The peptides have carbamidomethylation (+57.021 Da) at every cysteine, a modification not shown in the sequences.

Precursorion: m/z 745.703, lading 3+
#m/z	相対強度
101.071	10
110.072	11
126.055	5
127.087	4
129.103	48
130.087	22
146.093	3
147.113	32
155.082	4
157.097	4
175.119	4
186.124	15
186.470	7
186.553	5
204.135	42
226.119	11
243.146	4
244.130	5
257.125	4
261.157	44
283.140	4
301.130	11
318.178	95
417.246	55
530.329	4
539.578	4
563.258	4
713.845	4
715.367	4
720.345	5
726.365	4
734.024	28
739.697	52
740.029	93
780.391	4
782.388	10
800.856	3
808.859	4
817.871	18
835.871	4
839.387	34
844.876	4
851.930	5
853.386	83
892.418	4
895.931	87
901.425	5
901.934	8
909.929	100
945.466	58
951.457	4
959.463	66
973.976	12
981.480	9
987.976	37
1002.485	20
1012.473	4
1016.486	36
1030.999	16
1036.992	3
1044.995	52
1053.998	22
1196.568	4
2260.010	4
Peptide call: QQCVRGGPRGFSCGSAIVGGGK
Confidence: 99%
Not ruled out: none found
PTMs: only the fixed ones
Chemical formula: C91H151N33O29S2
Share of listed intensity explained: 70%
Protein's organism: Homo sapiens
Measured neutral mass: 2234.087 Da
Peak assignments: 101.071 = a1, 127.087 = int. GP-CO, 129.103 = y1-H2O, 130.087 = y1-NH3, 147.113 = y1, 155.082 = int. GP, 157.097 = int. VG, 186.124 = y2-H2O, 204.135 = y2, 243.146 = y3-H2O, 244.130 = y3-NH3, 257.125 = b2, 261.157 = y3, 318.178 = y4, 417.246 = y5, 530.329 = y6, 739.697 = parent-H2O^3+, 740.029 = parent-NH3^3+, 782.388 = y17^2+, 808.859 = b15-H2O^2+, 817.871 = b15^2+, 844.876 = b16-NH3^2+, 851.930 = y18-NH3^2+, 853.386 = b16^2+, 909.929 = b17^2+, 959.463 = b18^2+, 981.480 = y20-NH3^2+, 987.976 = b19^2+, 1016.486 = b20^2+, 1044.995 = b21^2+, 1196.568 = y13

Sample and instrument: Organism of origin: Homo sapiens. Proteins were proteolysed with trypsin. Fragmentation was done with HCD.